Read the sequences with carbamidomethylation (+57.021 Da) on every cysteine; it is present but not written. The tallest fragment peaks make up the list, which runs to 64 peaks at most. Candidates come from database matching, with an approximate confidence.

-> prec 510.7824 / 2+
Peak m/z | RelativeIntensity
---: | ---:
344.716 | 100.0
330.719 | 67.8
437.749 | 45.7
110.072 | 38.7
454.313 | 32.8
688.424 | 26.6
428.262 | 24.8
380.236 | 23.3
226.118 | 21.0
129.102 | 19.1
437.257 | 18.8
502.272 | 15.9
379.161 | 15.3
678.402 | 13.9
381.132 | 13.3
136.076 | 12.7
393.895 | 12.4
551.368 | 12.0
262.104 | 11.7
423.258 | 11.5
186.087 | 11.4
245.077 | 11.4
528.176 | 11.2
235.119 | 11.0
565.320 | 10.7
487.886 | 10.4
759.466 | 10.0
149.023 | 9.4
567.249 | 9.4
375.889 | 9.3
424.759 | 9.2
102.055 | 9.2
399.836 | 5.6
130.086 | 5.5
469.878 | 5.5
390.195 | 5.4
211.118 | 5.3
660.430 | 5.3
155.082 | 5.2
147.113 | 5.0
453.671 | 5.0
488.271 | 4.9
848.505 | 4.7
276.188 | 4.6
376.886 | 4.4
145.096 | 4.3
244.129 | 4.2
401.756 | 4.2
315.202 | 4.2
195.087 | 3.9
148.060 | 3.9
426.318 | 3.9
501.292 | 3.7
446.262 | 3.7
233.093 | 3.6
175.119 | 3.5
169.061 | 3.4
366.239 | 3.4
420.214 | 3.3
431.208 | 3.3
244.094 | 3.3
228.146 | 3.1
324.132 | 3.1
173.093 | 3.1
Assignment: ARLLPHANE
ID confidence: almost certain
Calculated monoisotopic mass: 1019.5512 Da
Intensity explained: 47%
Organism: Felis catus
Precursor neutral mass: 1019.550 Da
Cleavage: one end was not made by the enzyme
Stretches of unproven order: A1-R2
Assigned peaks:
ion	m/z
imm. E	102.055
imm. H	110.072
y1	148.060
AN internal	186.087
b2-NH3	211.118
b2	228.146
PH internal	235.119
y2-H2O	244.094
y2-NH3	245.077
y2	262.104
b5^2	276.188
b6^2	344.716
b7^2	380.236
a4	426.318
b8^2	437.257
b4	454.313
p-NH3^2	502.272
b5	551.368
y5	567.249
a6	660.430
b6	688.424
b7	759.466

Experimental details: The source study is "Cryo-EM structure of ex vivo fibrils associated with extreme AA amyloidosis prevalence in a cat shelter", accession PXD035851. Species: Felis catus. Sample details: strain: domestic short hair; material: kidney; health: AA amyloidosis with renal failure; setting: animal shelter. Enzyme: trypsin. Instrument: Q Exactive (fragmentation by HCD).